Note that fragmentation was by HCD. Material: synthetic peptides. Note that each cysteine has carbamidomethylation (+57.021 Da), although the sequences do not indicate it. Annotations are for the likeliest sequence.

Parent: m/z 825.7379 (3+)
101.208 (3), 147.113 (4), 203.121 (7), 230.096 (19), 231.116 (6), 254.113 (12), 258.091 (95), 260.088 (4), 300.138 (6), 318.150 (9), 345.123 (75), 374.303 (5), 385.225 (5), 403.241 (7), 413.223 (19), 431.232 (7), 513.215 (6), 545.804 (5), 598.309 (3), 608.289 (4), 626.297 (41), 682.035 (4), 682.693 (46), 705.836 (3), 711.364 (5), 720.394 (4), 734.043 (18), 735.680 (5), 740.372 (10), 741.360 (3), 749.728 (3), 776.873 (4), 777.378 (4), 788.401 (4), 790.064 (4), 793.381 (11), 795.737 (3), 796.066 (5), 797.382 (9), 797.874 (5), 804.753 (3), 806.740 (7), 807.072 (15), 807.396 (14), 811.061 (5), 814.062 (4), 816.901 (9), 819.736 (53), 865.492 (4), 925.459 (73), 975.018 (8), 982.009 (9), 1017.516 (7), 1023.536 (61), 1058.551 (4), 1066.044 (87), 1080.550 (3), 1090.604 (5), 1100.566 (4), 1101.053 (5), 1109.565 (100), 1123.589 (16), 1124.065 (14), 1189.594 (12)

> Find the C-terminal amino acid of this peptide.
That is lysine (K).

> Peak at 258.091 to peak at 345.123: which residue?
The gap comes to 87.032. The residue that fits is serine (S), residue mass 87.032.

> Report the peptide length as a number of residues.
The peptide has 23 residues.

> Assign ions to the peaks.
{"y1": 147.113, "a2": 230.096, "b2": 258.091, "b3": 345.123, "b5": 513.215, "y10++": 545.804, "b6-H2O": 608.289, "b6": 626.297, "y12++": 705.836, "y13++": 741.360, "y14++": 776.873, "y14++ 13C": 777.378, "y22+++": 793.381, "p-H2O+++": 819.736, "y8": 865.492, "y17++": 925.459, "y18++": 982.009, "y19++": 1017.516, "y20++": 1066.044, "y10": 1090.604, "y21-H2O++": 1100.566, "y21-NH3++": 1101.053, "y21++": 1109.565}

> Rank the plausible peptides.
PCSPALPSLAACCPQGFLRSGTK
Chance of being right: 0.99